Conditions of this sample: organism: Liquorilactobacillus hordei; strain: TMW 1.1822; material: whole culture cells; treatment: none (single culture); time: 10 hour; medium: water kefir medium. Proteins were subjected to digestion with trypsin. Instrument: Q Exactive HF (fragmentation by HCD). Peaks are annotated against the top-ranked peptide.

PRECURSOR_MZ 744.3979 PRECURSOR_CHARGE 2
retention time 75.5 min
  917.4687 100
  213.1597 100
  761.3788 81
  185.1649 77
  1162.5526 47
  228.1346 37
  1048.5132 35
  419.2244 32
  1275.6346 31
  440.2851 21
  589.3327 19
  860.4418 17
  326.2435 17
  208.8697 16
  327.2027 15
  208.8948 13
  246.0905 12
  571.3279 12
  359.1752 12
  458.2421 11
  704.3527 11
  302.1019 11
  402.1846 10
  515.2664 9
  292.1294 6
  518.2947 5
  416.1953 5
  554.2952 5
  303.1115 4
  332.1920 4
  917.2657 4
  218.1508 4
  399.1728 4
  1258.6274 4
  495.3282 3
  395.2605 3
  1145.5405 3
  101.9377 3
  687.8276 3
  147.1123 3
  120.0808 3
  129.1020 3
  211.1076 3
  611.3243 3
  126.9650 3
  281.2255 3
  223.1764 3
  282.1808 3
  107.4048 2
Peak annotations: y_1 +K (147.1123), y_2 +A (218.1508), y_3 +N (332.1920), y_4 +S (419.2244), y_5 +V (518.2947), y_6 +A (589.3327), y_7 +D (704.3527), y_8 +G (761.3788), y_9 +V (860.4418), y_10 +G (917.4687), y_11 +M (1048.5132), y_12 +N (1162.5526), y_13 +I (1275.6346), b_2 +IV (213.1597), b_3 +I (326.2435), b_4 +N (440.2851), b_5 +M (571.3279), y_1-H2O (129.1020), y_12-NH3 (1145.5405), y_13-NH3 (1258.6274), b_5-NH3 (554.2952), b_6-NH3 (611.3243), a_2 (185.1649), internal IN (228.1346), internal NM (246.0905), internal NMG (303.1115), internal VIN (327.2027), internal INM (359.1752), internal INMG (416.1953), internal VINM (458.2421)
Match: IVINMGVGDAVSNAK (confidence 0.99)
Modifications: none; Molecular formula: C63H110N18O21S; Precursor mass error: -0.1 ppm; Matched intensity: 87%; Backbone bonds with an ion: 13 of 14; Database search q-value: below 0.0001; Protein's organism: Liquorilactobacillus hordei; Observed mass: 1486.781 Da; Order taken from the database: I1-V2